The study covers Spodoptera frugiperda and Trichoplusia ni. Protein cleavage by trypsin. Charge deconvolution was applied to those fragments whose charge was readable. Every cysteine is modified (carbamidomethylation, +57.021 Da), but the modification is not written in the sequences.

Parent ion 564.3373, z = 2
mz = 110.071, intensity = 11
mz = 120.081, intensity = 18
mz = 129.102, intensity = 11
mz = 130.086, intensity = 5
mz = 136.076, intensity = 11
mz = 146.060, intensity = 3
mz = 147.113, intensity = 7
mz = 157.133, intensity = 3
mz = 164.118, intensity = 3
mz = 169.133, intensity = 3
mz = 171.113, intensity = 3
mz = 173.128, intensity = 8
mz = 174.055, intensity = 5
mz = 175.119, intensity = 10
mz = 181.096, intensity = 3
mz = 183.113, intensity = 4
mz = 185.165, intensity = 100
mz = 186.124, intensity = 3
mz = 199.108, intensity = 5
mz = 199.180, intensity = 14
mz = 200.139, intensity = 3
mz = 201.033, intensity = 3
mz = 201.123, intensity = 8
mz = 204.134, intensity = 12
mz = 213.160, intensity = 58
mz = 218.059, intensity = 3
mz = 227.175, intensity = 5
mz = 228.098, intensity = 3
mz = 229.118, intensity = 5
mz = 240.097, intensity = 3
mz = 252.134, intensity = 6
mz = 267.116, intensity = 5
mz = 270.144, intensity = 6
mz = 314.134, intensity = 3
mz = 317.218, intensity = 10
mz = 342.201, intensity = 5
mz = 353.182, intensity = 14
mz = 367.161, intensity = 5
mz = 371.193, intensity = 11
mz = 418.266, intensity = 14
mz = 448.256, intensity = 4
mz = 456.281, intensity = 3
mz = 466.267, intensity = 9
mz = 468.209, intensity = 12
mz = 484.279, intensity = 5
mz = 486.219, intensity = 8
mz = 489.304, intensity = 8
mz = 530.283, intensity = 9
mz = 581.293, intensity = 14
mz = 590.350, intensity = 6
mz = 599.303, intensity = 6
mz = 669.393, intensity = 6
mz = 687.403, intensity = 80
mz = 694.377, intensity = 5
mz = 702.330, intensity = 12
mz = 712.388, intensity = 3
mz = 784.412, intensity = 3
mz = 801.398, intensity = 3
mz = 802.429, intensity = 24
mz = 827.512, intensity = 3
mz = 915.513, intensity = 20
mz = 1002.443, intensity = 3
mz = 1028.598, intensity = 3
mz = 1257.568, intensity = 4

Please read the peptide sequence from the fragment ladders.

Precursor: m/z 564.3373; charge: 2+; neutral mass: 1126.660 Da.

From the C-terminus, the y series, with water plus one proton (19.018) as its origin:
y1 147.113: +128.095 = K
y2 204.134: +57.021 = G
y3 317.218: +113.084 = L/I
y4 418.266: +101.048 = T
y5 489.304: +71.038 = A
y6 590.350: +101.046 = T
y7 687.403: +97.053 = P
y8 802.429: +115.026 = D
y9 915.513: +113.084 = L/I
y10 1028.598: +113.085 = L/I
Remainder from the last y ion to MH+: 99.07 = V

The sequence assigned to this spectrum is VLIDPTATIGK, and its computed mass is 1126.660 Da. Note that the steps do not separate L from I.

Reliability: high, 99%
Peaks accounted for: {"y1-H2O+": 129.10, "y1-NH3+": 130.09, "y1+": 147.11, "int. IG": 171.11, "int. PT-H2O": 181.10, "a2+": 185.17, "y2-H2O+": 186.12, "int. PT": 199.11, "int. LI-CO": 199.18, "int. ID-CO": 201.12, "y2+": 204.13, "b2+": 213.16, "int. LI": 227.18, "int. ID": 229.12, "int. PTA-H2O": 252.13, "int. PTA": 270.14, "int. DPT": 314.13, "y3+": 317.22, "int. LID": 342.20, "int. PTAT": 371.19, "y4+": 418.27, "int. PTATI": 484.28, "y5+": 489.30, "y6+": 590.35, "y7-H2O+": 669.39, "y7+": 687.40, "y8-H2O+": 784.41, "y8+": 802.43, "y9+": 915.51, "y10+": 1028.60}